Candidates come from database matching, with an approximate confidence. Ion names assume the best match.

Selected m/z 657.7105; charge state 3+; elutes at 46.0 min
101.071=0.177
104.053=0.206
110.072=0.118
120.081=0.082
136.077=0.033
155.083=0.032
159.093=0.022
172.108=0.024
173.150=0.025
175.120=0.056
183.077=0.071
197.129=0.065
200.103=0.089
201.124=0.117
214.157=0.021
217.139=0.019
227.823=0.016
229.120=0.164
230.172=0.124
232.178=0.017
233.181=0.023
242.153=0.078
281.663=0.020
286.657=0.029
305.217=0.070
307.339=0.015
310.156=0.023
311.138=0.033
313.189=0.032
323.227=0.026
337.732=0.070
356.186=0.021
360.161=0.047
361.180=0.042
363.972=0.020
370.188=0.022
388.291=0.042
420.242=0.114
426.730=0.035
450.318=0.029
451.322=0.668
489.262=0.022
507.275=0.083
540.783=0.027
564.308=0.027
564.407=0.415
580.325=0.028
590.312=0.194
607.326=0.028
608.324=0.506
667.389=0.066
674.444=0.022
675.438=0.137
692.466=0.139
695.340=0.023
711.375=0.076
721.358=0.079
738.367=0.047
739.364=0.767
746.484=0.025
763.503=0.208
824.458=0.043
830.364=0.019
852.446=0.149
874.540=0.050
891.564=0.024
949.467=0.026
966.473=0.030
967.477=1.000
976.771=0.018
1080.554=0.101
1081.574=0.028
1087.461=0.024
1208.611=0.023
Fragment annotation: 451.322 y1+ +K[+304.2071]; 564.407 y2+ +L; 692.466 y3+ +Q; 763.503 y4+ +A; 891.564 y5+ +Q; 420.242 b1+ +[+304.2071]-D; 507.275 b2+ +S; 608.324 b3+ +T; 739.364 b4+ +M; 852.446 b5+ +L; 967.477 b6+ +D; 1080.554 b7+ +L; 1208.611 b8+ +Q; 675.438 y3-NH3+; 874.540 y5-NH3+; 489.262 b2-H2O+; 590.312 b3-H2O+; 721.358 b4-H2O+; 949.467 b6-H2O+; 580.325 a3+; 824.458 a5+; 172.108 int(QA-CO); 200.103 int(QA); 201.124 int(LD-CO); 214.157 int(LQ-CO); 229.120 int(LD); 242.153 int(LQ); 313.189 int(LQA); 360.161 int(MLD); 101.071 immonium Q; 104.053 immonium M; 305.217 whole tag
Proposed sequence: [+304.2071]-DSTMLDLQAQLK[+304.2071]
Assignment confidence: confident, 99%
Not ruled out: none in contention
PTMs: a TMTpro tag on the N-terminus and a TMTpro tag on K12; Calculated mass: 1970.1004 Da; Precursor error: +4.7 ppm; Explained intensity: 78%; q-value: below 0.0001; Protein: ERC protein 2 (Erc2, Q6PH08); Residues: 144-155; Species: Mus musculus; Order taken from the database: none

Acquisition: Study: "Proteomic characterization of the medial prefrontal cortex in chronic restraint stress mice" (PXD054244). The biological material was derived from Mus musculus. The proteins were cleaved with trypsin. Acquisition was done on Orbitrap Fusion Lumos.